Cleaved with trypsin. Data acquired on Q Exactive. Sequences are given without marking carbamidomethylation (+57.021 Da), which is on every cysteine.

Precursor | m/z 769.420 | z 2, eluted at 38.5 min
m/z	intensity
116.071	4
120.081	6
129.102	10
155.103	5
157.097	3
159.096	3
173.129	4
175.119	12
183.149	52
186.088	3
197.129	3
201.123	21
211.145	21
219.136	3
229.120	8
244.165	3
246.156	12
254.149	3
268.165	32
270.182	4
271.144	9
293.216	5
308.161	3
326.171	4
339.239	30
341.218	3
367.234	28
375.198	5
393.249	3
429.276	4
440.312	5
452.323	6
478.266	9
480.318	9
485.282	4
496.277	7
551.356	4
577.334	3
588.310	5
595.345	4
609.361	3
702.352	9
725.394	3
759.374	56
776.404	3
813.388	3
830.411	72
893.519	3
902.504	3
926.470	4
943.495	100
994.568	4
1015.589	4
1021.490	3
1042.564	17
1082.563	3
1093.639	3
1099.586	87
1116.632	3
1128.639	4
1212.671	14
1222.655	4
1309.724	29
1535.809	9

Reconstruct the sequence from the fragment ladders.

Precursor record: m/z 769.420 | charge 2+ | neutral mass 1536.825 Da.

The y ions, taken from the C-terminus, build up from water plus a proton (19.018):
y1 175.119: +156.101 = R
y2 246.156: +71.037 = A
y3 375.198: +129.042 = E
y5 588.310: +213.112 = a gap that fits G + R, or N + V (order open)
y6 702.352: +114.042 = N
y7 759.374: +57.022 = G
y8 830.411: +71.037 = A
y9 943.495: +113.084 = L/I
y10 1042.564: +99.069 = V
y11 1099.586: +57.022 = G
y12 1212.671: +113.085 = L/I
y13 1309.724: +97.053 = P
From: last y ion; to: whole peptide (MH+); difference: 228.11 = a gap that fits D + L/I, or E + V, or M + P (order open)

b-ion series, N-terminus onward, starting at 1.007 (a proton):
b2 229.120: +228.113 = a gap that fits D + L/I, or E + V, or M + P (order open)
b3 326.171: +97.051 = P
b5 496.277: +170.106 = a gap that fits A + V, or G + L/I (order open)
b6 595.345: +99.068 = V

The steps fix [228.113 Da]PLGVLAGN[213.112 Da]EAR, where a mass stands for residues that they leave open. L = Leu or Ile.

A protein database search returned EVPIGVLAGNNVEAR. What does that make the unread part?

The gap of 228.113 is EV, calculated 228.111.
The gap of 213.112 is NV, calculated 213.111.
Total: 1536.826 Da calculated, 1536.825 Da from the precursor.

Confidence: almost certain
Peak annotations: 175.119 = y1, 246.156 = y2, 375.198 = y3, 588.310 = y5, 702.352 = y6, 759.374 = y7, 830.411 = y8, 943.495 = y9, 1042.564 = y10, 1099.586 = y11, 1212.671 = y12, 1309.724 = y13, 229.120 = b2, 326.171 = b3, 496.277 = b5, 595.345 = b6, 813.388 = y8-NH3, 926.470 = y9-NH3, 1082.563 = y11-NH3, 308.161 = b3-H2O, 478.266 = b5-H2O, 577.334 = b6-H2O, 201.123 = a2, 129.102 = internal GV-CO, 157.097 = internal GV, 183.149 = internal PI-CO, 197.129 = internal VP, 211.145 = internal PI, 268.165 = internal PIG, 270.182 = internal IGV, 341.218 = internal GVLA, 367.234 = internal VPIG, 480.318 = internal PIGVL, 551.356 = internal PIGVLA